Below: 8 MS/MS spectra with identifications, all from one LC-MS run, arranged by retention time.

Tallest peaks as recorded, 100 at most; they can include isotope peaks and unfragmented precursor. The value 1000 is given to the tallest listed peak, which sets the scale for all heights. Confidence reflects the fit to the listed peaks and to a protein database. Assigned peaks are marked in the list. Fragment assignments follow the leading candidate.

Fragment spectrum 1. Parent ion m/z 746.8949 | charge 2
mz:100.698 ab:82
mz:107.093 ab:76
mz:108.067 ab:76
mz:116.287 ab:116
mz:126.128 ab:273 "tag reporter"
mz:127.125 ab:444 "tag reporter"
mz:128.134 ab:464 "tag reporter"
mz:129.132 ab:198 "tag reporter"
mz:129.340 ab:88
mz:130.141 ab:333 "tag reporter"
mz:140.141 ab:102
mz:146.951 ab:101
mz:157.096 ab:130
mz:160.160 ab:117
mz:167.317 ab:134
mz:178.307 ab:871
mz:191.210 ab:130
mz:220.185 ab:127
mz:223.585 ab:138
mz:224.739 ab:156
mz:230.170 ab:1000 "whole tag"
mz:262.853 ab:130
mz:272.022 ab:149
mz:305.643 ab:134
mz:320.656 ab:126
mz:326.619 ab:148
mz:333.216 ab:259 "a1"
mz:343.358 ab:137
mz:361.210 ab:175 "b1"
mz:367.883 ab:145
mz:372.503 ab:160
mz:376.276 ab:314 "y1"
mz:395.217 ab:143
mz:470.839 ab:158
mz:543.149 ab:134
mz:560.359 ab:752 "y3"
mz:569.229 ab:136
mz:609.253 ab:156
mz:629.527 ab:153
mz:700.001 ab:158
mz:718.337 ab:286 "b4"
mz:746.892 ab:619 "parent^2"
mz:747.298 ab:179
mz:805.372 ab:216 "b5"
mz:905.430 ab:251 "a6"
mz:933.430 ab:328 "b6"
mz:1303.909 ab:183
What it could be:
- (tmt)-MNENSQPSK(tmt) | 0.98
Precursor error: -0.3 ppm
Matched intensity: 54%
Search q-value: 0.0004
Cleavage: one end was not made by the enzyme

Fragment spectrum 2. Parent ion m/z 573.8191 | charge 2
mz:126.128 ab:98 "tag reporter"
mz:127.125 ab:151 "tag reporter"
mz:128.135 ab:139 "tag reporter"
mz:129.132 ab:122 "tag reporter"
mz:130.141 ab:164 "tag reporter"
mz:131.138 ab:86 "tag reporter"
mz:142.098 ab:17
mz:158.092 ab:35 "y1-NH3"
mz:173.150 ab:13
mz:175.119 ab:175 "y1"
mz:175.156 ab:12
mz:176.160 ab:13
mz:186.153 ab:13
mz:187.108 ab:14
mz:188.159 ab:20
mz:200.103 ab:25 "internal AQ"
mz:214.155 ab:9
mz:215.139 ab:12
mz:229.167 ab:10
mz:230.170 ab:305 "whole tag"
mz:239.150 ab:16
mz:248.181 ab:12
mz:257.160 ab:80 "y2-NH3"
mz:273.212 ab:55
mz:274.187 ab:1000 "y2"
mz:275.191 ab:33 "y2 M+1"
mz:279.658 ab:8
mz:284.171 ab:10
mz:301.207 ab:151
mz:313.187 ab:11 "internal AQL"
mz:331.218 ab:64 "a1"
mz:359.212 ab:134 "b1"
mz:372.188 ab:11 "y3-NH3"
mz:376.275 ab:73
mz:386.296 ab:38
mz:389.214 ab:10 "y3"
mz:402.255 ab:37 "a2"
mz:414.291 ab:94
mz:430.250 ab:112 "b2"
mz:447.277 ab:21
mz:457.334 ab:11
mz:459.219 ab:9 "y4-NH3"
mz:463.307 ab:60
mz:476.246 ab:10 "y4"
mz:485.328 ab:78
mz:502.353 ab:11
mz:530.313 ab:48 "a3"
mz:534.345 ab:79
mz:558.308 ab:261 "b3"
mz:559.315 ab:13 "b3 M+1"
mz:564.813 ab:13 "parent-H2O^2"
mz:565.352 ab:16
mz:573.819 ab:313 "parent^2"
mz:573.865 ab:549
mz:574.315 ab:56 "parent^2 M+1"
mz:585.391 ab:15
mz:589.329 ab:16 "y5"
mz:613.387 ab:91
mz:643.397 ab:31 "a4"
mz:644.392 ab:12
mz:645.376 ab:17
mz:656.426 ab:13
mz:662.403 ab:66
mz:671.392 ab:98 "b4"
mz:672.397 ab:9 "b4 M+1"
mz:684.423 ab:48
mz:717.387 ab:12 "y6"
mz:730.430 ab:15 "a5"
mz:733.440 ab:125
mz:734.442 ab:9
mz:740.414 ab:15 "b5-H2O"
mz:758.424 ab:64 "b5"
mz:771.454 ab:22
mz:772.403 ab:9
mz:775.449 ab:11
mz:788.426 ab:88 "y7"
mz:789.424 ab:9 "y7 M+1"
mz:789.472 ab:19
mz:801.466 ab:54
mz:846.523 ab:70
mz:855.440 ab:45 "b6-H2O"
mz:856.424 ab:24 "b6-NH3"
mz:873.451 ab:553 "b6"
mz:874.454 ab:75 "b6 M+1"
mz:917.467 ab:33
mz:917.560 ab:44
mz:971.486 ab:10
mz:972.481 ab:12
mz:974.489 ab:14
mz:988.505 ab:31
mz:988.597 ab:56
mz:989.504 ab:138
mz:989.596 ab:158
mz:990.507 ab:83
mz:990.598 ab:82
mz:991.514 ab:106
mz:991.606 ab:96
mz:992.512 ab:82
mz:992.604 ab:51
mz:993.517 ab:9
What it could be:
- (tmt)-EAQLSDVR | 0.99
Precursor error: -0.6 ppm
Matched intensity: 60%
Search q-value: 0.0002
Cleavage: one end was not made by the enzyme

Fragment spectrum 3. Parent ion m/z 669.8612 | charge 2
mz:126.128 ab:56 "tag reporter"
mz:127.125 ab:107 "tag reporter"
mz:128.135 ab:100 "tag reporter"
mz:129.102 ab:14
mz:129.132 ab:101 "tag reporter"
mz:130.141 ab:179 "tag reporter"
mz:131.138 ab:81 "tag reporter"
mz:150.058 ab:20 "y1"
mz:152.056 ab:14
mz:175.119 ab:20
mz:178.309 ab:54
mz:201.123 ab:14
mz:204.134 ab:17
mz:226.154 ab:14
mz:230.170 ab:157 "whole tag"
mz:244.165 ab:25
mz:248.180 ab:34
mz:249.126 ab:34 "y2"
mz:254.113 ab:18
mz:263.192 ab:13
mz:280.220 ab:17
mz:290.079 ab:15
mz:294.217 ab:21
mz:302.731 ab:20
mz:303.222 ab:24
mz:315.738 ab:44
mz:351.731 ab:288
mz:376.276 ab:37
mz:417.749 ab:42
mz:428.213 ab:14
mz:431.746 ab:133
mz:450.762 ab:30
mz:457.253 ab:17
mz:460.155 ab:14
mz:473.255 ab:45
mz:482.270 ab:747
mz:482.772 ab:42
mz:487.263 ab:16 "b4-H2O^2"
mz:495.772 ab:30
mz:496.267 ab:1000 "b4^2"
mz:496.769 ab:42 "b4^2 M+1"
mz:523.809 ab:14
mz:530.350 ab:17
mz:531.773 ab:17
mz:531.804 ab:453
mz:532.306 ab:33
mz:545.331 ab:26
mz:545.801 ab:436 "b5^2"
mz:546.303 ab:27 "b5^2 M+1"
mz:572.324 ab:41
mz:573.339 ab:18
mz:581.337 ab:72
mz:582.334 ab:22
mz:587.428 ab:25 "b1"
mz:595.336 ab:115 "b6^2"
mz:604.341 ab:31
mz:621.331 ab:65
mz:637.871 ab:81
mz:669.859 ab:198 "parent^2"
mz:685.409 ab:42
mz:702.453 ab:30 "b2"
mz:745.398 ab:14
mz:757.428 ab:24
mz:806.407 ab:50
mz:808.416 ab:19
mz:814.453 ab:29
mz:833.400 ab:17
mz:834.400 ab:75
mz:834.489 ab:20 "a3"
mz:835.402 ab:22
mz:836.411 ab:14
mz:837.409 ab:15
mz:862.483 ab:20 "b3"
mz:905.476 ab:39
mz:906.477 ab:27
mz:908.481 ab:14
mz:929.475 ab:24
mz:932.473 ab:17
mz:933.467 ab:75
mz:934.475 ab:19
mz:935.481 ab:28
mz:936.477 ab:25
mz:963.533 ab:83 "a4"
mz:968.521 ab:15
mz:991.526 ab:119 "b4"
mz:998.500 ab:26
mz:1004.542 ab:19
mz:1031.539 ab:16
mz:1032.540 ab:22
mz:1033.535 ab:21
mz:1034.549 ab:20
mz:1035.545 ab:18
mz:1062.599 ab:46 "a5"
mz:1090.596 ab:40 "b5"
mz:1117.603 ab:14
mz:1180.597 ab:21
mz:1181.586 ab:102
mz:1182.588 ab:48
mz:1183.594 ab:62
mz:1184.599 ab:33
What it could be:
- (tmt)-K(tmt)DC(cam)EVVM | 0.95
Precursor error: -0.8 ppm
Matched intensity: 45%
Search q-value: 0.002
Cleavage: one end was not made by the enzyme

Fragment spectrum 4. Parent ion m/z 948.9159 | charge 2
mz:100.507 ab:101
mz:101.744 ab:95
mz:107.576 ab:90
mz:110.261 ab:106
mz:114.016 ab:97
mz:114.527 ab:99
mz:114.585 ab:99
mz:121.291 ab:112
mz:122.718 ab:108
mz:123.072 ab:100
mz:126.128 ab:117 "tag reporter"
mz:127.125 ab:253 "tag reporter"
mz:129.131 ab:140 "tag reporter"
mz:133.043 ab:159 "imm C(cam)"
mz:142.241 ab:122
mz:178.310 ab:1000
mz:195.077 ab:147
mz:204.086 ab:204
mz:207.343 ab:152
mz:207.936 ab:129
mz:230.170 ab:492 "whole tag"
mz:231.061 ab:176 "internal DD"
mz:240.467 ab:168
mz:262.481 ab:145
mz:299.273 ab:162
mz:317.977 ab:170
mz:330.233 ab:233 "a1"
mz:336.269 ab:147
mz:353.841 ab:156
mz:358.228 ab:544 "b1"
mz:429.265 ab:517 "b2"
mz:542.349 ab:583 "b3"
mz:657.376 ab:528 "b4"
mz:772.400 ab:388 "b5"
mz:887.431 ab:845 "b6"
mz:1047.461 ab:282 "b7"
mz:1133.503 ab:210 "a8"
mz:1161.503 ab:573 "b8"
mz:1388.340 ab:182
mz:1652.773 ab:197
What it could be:
- (tmt)-QAIDDDC(cam)NQTGQMTA | 0.99
Precursor error: -1.0 ppm
Matched intensity: 60%
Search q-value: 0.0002
Cleavage: one end was not made by the enzyme

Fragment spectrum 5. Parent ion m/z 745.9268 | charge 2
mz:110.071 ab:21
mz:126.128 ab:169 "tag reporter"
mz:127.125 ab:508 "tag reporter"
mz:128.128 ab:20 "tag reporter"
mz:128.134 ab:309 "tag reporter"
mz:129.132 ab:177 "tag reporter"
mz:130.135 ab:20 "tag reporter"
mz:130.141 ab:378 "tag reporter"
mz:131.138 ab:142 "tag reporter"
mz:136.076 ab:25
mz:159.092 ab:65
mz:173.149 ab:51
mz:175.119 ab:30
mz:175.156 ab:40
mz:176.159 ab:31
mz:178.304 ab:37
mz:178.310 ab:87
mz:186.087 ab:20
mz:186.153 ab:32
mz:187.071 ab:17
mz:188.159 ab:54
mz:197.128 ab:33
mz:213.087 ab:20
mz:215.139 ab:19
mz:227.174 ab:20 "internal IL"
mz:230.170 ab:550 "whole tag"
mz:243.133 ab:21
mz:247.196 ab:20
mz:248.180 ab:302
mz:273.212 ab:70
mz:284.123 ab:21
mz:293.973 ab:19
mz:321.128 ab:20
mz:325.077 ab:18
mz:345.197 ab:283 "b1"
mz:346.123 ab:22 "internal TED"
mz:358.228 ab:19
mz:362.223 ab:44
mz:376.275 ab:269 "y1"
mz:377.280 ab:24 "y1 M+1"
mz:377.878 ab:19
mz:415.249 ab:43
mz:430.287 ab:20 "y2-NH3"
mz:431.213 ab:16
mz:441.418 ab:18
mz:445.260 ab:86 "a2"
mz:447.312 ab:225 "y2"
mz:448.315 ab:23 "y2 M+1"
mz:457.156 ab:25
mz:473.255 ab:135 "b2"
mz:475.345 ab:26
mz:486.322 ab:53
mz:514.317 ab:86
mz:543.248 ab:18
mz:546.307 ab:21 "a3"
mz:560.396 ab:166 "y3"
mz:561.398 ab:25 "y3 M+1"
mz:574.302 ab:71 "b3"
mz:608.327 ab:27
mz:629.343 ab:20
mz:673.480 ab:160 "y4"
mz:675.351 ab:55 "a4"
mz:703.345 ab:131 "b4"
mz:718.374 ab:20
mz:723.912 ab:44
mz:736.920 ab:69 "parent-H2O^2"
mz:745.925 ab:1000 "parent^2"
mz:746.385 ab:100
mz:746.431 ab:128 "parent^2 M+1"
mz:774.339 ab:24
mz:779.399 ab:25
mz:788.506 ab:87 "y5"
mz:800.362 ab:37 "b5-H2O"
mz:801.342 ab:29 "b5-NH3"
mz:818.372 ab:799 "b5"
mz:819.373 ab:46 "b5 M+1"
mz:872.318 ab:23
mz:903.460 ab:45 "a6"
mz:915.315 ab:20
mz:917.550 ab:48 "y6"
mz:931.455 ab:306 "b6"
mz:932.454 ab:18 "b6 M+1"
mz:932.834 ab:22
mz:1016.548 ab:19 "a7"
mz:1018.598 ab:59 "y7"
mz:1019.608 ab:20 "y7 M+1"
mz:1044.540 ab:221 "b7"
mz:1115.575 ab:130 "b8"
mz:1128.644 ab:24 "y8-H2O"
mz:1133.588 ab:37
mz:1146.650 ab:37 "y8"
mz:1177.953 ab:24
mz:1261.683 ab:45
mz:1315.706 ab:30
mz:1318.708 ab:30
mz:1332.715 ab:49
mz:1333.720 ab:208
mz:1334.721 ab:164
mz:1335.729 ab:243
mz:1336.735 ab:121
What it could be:
- (tmt)-DQTEDILAK(tmt) | 0.99
Precursor error: -0.2 ppm
Matched intensity: 72%
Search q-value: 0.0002
Cleavage: one end was not made by the enzyme

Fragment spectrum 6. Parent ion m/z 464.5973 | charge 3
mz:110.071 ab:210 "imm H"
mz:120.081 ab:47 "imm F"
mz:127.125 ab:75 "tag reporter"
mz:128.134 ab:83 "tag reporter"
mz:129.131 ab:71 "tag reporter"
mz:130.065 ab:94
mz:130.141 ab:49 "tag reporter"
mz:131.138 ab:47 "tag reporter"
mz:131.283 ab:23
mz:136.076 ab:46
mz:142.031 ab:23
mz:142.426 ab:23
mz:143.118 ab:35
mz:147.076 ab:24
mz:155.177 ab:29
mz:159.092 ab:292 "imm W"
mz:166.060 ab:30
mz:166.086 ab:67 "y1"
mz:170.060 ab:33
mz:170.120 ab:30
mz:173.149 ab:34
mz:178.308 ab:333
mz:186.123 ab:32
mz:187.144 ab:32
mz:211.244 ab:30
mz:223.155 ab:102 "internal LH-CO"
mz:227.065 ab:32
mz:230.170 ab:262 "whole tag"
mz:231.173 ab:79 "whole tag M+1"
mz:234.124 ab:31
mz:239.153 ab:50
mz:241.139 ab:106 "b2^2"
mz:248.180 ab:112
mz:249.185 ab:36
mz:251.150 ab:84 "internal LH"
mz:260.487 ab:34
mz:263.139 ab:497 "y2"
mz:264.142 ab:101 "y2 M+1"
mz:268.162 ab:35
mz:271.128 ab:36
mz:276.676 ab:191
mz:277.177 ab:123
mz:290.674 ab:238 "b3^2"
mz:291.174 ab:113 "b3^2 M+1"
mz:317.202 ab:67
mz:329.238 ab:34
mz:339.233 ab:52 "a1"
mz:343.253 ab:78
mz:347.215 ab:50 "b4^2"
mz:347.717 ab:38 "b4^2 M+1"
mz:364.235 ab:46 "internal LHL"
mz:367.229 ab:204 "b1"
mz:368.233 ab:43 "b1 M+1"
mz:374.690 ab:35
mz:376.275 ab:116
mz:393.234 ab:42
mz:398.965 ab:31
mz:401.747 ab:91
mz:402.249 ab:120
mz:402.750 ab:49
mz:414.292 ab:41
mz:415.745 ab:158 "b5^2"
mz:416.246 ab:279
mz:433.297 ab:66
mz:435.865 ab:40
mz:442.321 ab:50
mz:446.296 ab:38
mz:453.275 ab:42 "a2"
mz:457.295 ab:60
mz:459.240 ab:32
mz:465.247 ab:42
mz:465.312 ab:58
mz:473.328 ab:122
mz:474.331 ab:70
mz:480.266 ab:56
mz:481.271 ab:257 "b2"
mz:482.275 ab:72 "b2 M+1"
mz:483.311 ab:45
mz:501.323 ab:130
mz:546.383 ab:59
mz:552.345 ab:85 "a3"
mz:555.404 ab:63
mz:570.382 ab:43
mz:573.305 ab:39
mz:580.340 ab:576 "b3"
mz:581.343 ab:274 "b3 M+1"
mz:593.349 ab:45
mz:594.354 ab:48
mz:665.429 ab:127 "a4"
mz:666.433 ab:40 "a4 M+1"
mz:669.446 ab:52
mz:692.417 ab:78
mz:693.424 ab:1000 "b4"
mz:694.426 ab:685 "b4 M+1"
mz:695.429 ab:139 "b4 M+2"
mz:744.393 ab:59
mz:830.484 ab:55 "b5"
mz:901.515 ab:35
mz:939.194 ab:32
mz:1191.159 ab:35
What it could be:
- (tmt)-HNVLHLWPF | 0.99
Precursor error: -0.9 ppm
Matched intensity: 62%
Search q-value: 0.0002
Cleavage: one end was not made by the enzyme

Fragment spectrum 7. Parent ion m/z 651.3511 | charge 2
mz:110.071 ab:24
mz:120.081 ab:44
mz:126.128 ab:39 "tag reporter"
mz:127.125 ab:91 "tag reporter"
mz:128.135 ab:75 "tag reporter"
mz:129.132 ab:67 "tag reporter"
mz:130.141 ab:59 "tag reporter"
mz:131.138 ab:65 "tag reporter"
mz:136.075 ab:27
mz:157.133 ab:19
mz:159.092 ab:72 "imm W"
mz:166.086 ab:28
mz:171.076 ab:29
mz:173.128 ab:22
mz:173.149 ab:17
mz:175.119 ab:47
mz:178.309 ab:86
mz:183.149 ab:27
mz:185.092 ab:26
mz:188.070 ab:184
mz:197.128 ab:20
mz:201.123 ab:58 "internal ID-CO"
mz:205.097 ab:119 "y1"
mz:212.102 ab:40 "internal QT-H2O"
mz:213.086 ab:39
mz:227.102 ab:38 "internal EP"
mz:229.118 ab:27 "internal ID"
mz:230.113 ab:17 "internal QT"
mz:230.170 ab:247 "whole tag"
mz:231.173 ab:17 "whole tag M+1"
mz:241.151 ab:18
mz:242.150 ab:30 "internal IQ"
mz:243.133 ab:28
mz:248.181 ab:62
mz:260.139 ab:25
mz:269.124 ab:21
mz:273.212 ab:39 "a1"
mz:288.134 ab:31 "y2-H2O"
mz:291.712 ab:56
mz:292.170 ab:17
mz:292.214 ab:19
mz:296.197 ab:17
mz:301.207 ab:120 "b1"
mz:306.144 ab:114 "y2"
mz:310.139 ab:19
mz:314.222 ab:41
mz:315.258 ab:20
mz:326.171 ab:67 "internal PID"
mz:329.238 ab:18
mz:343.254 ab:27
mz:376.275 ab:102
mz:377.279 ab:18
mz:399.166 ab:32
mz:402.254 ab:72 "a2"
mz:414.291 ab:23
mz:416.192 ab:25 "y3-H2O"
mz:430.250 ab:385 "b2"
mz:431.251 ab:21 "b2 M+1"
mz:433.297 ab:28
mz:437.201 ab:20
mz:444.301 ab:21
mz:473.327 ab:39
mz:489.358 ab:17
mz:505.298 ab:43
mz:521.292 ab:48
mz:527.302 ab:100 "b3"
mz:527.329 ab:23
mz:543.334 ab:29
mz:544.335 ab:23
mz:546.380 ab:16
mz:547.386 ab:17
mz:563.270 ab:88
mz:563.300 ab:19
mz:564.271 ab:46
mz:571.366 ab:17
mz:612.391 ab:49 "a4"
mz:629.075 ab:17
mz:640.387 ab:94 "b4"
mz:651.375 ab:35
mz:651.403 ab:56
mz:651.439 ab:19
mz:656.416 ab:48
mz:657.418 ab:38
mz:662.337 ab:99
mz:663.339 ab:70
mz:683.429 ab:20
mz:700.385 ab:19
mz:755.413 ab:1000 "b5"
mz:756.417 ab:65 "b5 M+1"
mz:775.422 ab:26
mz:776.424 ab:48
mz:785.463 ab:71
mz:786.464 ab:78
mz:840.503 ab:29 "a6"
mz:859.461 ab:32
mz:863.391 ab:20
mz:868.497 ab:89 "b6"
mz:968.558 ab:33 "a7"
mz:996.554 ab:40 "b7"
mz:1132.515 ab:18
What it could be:
- (tmt)-AEPIDIQTW | 0.99
Precursor error: +0.8 ppm
Matched intensity: 59%
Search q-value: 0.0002
Cleavage: one end was not made by the enzyme

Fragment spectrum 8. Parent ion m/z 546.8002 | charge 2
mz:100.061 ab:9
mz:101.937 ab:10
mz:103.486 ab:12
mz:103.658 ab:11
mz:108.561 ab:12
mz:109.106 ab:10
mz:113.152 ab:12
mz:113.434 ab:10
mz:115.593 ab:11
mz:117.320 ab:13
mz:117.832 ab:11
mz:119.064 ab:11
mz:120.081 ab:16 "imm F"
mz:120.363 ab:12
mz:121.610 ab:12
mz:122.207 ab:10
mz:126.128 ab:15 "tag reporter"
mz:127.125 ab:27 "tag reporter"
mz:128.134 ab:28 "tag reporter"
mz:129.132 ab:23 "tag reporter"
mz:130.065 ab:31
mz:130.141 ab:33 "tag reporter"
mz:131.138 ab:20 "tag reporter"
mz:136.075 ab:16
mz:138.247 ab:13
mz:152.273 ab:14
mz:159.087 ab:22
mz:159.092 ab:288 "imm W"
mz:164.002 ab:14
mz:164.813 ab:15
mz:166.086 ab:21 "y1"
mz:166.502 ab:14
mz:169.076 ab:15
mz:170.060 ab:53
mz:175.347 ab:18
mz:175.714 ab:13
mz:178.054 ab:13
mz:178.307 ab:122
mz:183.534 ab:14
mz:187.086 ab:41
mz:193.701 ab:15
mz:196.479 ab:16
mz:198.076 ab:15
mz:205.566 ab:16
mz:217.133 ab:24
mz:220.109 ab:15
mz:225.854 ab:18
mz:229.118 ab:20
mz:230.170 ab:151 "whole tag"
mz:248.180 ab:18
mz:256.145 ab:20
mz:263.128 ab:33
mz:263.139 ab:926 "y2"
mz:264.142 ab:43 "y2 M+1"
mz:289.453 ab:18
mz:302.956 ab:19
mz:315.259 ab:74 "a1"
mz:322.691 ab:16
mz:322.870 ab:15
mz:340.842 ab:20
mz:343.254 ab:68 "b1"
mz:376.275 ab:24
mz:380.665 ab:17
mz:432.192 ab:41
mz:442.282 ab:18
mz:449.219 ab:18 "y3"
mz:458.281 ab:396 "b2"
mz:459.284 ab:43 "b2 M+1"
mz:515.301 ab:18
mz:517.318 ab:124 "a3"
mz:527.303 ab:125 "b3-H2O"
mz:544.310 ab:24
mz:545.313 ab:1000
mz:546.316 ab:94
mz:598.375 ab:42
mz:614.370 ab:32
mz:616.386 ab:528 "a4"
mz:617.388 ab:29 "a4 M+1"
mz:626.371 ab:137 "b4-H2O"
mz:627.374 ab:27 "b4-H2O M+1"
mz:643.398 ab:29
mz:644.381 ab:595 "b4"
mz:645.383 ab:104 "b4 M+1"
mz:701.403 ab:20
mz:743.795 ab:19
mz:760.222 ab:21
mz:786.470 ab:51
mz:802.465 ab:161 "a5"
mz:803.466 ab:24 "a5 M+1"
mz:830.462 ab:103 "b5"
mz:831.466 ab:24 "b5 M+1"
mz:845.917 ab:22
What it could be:
- (tmt)-IDSVWPF | 0.95
Precursor error: +0.4 ppm
Matched intensity: 64%
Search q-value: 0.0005
Cleavage: one end was not made by the enzyme

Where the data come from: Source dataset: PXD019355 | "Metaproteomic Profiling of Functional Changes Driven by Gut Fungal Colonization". The biological source of the sample is Mus musculus. Recorded for this sample: material: jejunal tissue. Protein digestion was performed with trypsin. These are HCD spectra acquired on Orbitrap Fusion Lumos.